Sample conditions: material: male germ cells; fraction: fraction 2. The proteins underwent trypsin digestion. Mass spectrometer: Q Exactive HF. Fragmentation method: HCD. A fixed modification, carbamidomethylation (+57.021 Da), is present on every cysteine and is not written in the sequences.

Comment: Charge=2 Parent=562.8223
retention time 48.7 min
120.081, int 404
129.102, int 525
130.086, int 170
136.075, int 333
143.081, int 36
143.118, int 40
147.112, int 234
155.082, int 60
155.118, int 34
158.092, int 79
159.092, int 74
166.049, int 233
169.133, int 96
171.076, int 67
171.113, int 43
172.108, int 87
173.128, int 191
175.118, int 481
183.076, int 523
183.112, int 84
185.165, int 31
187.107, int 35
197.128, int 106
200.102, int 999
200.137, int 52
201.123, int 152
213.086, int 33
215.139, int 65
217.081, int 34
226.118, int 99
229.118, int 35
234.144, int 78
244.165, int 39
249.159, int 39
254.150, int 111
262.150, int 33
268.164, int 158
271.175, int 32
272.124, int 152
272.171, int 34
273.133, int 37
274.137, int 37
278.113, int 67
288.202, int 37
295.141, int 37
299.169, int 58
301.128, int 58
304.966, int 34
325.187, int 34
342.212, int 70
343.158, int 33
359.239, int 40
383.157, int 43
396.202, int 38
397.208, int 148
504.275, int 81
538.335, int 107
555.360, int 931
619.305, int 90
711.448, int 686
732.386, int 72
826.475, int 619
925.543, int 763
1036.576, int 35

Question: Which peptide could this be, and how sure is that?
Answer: {"AQVDGVPVALR": "99%"}

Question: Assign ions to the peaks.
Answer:
175.118: y_1
288.202: y_2
359.239: y_3
555.360: y_5
711.448: y_7
826.475: y_8
925.543: y_9
200.102: b_2
299.169: b_3
158.092: y_1-NH3
342.212: y_3-NH3
538.335: y_5-NH3
1036.576: y_10-NH3
183.076: b_2-NH3
172.108: a_2
271.175: a_3
143.118: int. VA-CO
169.133: int. VP-CO
171.113: int. VA
197.128: int. VP
254.150: int. GVP
268.164: int. PVA
272.124: int. VDG
343.158: int. QVD

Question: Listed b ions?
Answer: b2 and b3.

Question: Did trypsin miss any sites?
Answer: There are none.